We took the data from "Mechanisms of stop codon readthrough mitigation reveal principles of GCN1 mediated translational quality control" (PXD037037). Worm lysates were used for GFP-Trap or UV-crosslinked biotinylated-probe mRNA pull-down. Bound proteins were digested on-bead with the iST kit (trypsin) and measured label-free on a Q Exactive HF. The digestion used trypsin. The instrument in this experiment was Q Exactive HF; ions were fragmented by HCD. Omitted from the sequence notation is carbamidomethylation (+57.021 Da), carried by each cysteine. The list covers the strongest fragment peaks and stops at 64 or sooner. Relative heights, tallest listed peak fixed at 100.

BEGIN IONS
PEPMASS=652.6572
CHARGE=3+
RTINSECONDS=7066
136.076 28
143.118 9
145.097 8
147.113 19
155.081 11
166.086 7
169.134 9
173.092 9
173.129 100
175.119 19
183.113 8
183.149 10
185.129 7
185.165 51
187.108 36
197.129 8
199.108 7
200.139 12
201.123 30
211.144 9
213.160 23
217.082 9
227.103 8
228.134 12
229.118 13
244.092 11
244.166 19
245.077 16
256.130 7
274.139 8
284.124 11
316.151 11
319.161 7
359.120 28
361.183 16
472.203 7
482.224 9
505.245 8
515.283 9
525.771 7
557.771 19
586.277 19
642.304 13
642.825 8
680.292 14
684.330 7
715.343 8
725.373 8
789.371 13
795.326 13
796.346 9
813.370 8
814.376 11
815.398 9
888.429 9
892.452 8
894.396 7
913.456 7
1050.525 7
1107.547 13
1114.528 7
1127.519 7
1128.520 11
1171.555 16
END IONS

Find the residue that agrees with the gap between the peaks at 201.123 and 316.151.
A difference of 115.028 is observed; it matches aspartate (D), residue mass 115.027.

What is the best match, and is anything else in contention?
{"SLDENLLGPEVFHM[+15.9949]NPK": "99%"}

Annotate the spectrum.
147.113 = y(1)+, 244.166 = y(2)+, 505.245 = y(4)+, 642.304 = y(5)+, 789.371 = y(6)+, 1114.528 = y(9)+, 557.771 = y(9)++, 1171.555 = y(10)+, 586.277 = y(10)++, 642.825 = y(11)++, 201.123 = b(2)+, 316.151 = b(3)+, 725.373 = y(6)-CH4SO+, 525.771 = y(9)-CH4SO++, 183.113 = b(2)-H2O+, 173.129 = a(2)+, 284.124 = int GPE, 359.120 = int DEN, 472.203 = int LDEN